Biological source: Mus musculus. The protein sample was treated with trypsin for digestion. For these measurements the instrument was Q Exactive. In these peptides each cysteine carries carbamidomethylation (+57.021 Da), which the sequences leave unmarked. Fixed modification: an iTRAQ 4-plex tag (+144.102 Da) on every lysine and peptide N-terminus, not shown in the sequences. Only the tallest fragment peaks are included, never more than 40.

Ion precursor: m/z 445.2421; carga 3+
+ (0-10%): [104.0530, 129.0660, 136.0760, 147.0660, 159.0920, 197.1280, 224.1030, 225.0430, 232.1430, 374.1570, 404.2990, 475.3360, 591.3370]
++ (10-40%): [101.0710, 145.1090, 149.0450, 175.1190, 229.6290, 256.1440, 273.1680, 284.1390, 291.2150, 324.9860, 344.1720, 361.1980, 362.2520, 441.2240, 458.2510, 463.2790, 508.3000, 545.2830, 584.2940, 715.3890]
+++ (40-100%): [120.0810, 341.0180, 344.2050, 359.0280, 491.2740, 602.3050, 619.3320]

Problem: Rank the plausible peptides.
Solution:
#1 QAFQIGSPWR (0.99)

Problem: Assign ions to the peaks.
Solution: 602.3050 is y5, 491.2740 is b3, 344.2050 is b2, 619.3320 is b4, 120.0810 is imm F, 458.2510 is y3, 175.1190 is y1, 273.1680 is b1, 463.2790 is a3, 441.2240 is y3-NH3, 715.3890 is y6, 584.2940 is y5-H2O, 545.2830 is y4, 284.1390 is internal PW, 229.6290 is y3++, 361.1980 is y2, 145.1090 is whole tag, 256.1440 is internal PW-CO, 344.1720 is y2-NH3, 101.0710 is imm Q, 591.3370 is a4, 159.0920 is imm W

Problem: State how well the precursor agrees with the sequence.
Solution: m/z calculated: 445.2426. Resulting error: -1.2 ppm.

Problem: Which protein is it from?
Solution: Aldehyde dehydrogenase 1A1 (Aldh1a1, P24549), residues 69 to 78 (other genes whose proteins hold it: 1).

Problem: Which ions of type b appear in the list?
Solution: b1, b2, b3 and b4.

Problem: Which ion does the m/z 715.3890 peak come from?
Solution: Peak m/z 715.3890 -> y6: the last 6 residues (IGSPWR), charge 1+.